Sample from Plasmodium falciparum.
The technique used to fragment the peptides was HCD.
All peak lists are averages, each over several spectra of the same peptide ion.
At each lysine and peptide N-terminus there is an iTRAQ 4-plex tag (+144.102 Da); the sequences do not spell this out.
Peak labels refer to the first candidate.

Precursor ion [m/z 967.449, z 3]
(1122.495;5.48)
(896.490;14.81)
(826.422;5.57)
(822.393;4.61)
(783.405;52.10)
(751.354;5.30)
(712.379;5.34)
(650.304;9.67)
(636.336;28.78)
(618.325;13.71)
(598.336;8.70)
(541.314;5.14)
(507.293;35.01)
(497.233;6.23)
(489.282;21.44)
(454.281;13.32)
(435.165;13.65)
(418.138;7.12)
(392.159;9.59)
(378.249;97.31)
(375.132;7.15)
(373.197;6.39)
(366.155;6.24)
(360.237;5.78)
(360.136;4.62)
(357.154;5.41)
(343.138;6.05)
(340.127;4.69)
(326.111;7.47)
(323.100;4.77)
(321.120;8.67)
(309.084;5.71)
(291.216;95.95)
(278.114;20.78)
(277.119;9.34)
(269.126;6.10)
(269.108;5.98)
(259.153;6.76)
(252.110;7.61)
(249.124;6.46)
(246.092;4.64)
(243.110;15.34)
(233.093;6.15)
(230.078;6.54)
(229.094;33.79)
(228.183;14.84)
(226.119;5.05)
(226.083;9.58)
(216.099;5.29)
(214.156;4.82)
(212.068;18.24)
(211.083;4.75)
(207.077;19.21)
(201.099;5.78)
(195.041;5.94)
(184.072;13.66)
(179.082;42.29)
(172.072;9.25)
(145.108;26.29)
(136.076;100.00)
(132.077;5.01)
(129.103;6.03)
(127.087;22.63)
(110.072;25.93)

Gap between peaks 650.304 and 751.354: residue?
The gap amounts to 101.050; the matching residue is threonine (T) at residue mass 101.048.

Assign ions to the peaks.
y1 +K at 291.216; y2 +Y at 454.281; y3 +S at 541.314; y4 +G at 598.336; y5 +N at 712.379; y6 +N at 826.422; b1 +N at 259.153; b2 +N at 373.197; b4 +YN at 650.304; b5 +T at 751.354; b6 +A at 822.393; b9 +NGE at 1122.495; internal-ANG at 243.110; internal-NYN at 392.159; imm. Y at 136.076; whole tag at 145.108

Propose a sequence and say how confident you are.
NNYNTANGEYVNGAYDGLNNGSYK
Conf.: 99%

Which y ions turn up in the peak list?
y1, y2, y3, y4, y5 and y6.

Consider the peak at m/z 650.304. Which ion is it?
The peak at m/z 650.304 is assigned to b4, which represents the first 4 residues (NNYN), charge 1+.